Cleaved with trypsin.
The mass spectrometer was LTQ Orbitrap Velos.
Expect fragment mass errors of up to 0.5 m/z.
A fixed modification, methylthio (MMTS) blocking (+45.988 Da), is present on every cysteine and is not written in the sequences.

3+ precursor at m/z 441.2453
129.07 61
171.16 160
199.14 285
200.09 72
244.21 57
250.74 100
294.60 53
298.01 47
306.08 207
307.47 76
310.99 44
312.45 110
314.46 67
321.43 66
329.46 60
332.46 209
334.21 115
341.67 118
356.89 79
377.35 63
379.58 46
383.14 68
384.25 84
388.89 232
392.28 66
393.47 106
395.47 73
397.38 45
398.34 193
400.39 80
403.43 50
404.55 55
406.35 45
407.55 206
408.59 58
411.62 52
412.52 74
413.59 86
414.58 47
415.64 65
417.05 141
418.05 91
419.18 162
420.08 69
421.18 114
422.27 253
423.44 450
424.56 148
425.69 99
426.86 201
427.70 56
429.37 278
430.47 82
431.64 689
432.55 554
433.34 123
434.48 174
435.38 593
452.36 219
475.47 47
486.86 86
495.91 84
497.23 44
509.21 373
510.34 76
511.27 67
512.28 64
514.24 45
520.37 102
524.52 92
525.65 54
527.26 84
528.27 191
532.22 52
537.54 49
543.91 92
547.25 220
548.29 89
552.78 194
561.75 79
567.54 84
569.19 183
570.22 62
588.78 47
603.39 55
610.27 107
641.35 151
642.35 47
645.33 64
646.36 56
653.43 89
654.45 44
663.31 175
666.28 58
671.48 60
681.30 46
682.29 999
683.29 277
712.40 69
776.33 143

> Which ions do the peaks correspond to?
435.38: precursor-18^3
509.21: y5
452.36: y4
407.55: b8^2
528.27: b5
641.35: b6
610.27: y6
712.40: b7
642.35: b6+i
681.30: y7

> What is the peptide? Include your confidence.
AKNTILATGGYGR
How sure: very strong, 99%

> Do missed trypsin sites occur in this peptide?
1 missed: after K2.

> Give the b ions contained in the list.
b5, b6, b7 and b8.